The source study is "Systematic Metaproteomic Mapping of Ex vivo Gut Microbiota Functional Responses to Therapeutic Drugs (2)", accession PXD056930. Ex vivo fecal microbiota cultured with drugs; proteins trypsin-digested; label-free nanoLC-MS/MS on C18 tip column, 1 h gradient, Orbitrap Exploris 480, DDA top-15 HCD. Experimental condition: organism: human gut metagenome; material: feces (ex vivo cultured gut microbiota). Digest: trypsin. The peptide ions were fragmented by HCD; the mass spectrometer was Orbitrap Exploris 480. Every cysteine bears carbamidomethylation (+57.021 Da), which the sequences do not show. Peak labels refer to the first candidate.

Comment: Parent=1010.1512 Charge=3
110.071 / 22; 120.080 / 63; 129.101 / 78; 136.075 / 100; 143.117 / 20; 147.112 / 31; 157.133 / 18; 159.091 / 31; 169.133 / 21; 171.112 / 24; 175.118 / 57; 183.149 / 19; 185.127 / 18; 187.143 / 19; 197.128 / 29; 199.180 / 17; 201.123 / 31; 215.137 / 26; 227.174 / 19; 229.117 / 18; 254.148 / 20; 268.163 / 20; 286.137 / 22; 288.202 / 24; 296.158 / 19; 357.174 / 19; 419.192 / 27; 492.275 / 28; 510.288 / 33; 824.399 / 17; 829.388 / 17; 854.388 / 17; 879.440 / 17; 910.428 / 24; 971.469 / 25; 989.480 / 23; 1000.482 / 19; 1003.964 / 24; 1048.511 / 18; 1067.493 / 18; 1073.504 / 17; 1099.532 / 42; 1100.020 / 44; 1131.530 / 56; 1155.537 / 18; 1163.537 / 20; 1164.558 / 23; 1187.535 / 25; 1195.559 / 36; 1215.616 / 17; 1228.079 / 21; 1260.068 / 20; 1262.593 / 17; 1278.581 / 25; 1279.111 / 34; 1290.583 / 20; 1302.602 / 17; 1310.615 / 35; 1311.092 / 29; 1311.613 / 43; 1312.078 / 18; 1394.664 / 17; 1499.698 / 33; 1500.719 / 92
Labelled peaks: y1 +R 175.118, y14(2+) 910.428, y16(2+) +QW 1067.493, y18(2+) +GA 1131.530, y19(2+) +Q 1195.559, y20(2+) +E 1260.068, y21(2+) +T 1310.615, b3 +(-17.03)-QIA 296.158, b5 +LT 510.288, b8 +EQG 824.399, y20-CH4SO(2+) 1228.079, b5-H2O 492.275, a2 197.128, a3 268.163, EQV internal 357.174, immonium W 159.091
Candidate sequences:
#1 (-17.03)-QIALTEQGAQWLEENREQVEM(+15.99)IEER: probable
Formula: C128H202N36O47S | Calculated mass: 3027.4244 Da | Precursor error: +2.4 ppm | Intensity explained: 26% | Cleavages seen: 9 of 24 | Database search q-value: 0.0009 | Observed mass: 3027.432 Da | Order taken from the database: Q1-A3, Q10-W11, L12-E24